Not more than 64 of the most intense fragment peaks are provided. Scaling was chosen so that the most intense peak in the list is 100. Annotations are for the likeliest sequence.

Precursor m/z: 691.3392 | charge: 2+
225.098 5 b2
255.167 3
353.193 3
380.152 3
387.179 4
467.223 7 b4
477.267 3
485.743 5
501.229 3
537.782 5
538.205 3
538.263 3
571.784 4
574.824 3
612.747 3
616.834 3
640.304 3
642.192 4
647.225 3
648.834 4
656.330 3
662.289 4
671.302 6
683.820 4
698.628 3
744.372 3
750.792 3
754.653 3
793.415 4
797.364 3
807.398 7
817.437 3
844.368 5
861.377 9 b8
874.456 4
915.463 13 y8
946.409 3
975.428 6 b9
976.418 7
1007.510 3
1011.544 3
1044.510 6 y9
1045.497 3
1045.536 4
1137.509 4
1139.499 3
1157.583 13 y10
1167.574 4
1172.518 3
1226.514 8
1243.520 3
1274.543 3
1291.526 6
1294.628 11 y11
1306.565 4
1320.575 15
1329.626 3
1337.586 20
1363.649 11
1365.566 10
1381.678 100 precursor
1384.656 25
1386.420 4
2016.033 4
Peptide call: SHLESYSGNFLK
Chance of being right: 0.99
Theoretical neutral mass: 1380.6674 Da; Precursor mass error: -2.6 ppm; Share of listed intensity explained: 39%; Backbone bonds with an ion: 6 of 11; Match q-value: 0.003; Source protein: Collagen alpha-5(VI) chain (Col6a5, A6H584); Observed mass: 1380.664 Da; Cleavage: one end was not made by the enzyme; Order not shown by the fragments: S5-G8, F10-K12

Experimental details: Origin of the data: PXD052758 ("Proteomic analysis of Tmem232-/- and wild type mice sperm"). The sample comes from Mus musculus. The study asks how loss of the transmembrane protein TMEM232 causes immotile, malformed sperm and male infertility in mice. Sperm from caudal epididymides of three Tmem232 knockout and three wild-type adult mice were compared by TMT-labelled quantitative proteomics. Sample details: material: sperm from caudal epididymis; time: 8 weeks old; multiplexed genotypes: Tmem232 knockout and wild type. Proteins were subjected to digestion with trypsin. The data come from timsTOF Pro. Peaks come from MaxQuant's processed lists, in which most multiply charged fragments are given as 1+.